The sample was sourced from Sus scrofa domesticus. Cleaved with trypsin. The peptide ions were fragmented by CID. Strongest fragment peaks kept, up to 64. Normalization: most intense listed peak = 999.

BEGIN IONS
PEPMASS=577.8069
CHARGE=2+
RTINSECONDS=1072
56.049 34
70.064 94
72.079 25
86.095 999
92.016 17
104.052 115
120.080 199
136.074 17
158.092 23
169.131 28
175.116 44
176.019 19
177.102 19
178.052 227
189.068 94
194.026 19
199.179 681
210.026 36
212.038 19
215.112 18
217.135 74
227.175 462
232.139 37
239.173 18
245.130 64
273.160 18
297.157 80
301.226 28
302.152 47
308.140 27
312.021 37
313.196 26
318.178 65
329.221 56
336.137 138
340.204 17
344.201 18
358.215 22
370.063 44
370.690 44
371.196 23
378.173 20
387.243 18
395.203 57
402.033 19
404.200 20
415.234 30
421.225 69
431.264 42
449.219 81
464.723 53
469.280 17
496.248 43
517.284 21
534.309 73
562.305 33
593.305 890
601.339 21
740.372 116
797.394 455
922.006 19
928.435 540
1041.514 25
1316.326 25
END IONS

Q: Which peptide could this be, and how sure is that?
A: LLMGFPTYGR, very high, 99%

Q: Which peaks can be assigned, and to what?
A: 175.116 is y1 +R, 232.139 is y2 +G, 395.203 is y3 +Y, 496.248 is y4 +T, 593.305 is y5 +P, 297.157 is y5²⁺, 740.372 is y6 +F, 370.690 is y6²⁺, 797.394 is y7 +G, 928.435 is y8 +M, 464.723 is y8²⁺, 1041.514 is y9 +L, 227.175 is b2 +LL, 358.215 is b3 +M, 415.234 is b4 +G, 562.305 is b5 +F, 158.092 is y1-NH3, 215.112 is y2-NH3, 378.173 is y3-NH3, 340.204 is b3-H2O, 199.179 is a2, 387.243 is a4, 534.309 is a5, 189.068 is int. MG, 217.135 is int. LM-CO, 245.130 is int. LM, 302.152 is int. LMG, 336.137 is int. MGF, 449.219 is int. LMGF, 70.064 is immonium P, 86.095 is immonium L/I, 104.052 is immonium M, 120.080 is immonium F, 136.074 is immonium Y

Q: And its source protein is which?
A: Oviduct-specific glycoprotein (OVGP1, Q28990), residues 256 to 265 (shared; other genes: 10).

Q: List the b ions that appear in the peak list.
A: b2, b3, b4 and b5.

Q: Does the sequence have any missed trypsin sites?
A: No missed sites.